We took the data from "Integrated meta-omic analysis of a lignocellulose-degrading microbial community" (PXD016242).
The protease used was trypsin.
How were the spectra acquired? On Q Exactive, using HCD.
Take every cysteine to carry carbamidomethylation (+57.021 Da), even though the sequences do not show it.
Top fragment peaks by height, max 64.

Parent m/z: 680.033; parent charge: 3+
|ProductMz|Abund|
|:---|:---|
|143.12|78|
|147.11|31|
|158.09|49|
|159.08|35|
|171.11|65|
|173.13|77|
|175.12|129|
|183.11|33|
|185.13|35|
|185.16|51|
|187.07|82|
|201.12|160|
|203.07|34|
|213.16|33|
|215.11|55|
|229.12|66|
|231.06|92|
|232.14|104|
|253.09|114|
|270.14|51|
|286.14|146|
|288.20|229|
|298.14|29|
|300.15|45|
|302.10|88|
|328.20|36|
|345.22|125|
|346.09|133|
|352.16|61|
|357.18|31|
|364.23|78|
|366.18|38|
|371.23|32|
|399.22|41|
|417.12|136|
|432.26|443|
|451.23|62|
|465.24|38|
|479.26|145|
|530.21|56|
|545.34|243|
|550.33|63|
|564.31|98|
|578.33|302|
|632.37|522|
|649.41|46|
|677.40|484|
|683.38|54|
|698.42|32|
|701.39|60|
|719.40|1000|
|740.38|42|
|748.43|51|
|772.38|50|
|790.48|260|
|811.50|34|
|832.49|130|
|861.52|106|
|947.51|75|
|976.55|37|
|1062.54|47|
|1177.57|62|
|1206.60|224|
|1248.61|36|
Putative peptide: LLHDVVIADDDLSSLSLGR, 0.99
Chemical formula: C88H148N24O31; Intensity explained: 87%; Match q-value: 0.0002
Marked peaks:
  143.12 LG-CO internal
  158.09 y1-NH3
  159.08 AD-CO internal
  171.11 LG internal
  173.13 LS-CO internal
  175.12 y1
  183.11 LS-H2O internal
  185.13 IA internal
  185.16 VI-CO internal
  187.07 AD internal
  201.12 LS internal
  203.07 DD-CO internal
  213.16 VI internal
  215.11 y2-NH3
  229.12 DL internal
  231.06 DD internal
  232.14 y2
  253.09 HD internal
  300.15 IAD internal
  302.10 ADD internal
  328.20 y3-NH3
  345.22 y3
  346.09 DDD internal
  352.16 HDV internal
  364.23 b3
  366.18 LHD internal
  371.23 LSLG internal
  399.22 VIAD internal
  417.12 ADDD internal
  432.26 y4
  451.23 HDVV internal
  465.24 LHDV internal
  479.26 b4
  545.34 y5
  550.33 a5
  578.33 b5
  632.37 y6
  649.41 a6
  677.40 b6
  701.39 y7-H2O
  719.40 y7
  790.48 b7
  832.49 y8
  861.52 b8
  947.51 y9
  976.55 b9
  1062.54 y10
  1177.57 y11
  1206.60 b11
  1248.61 y12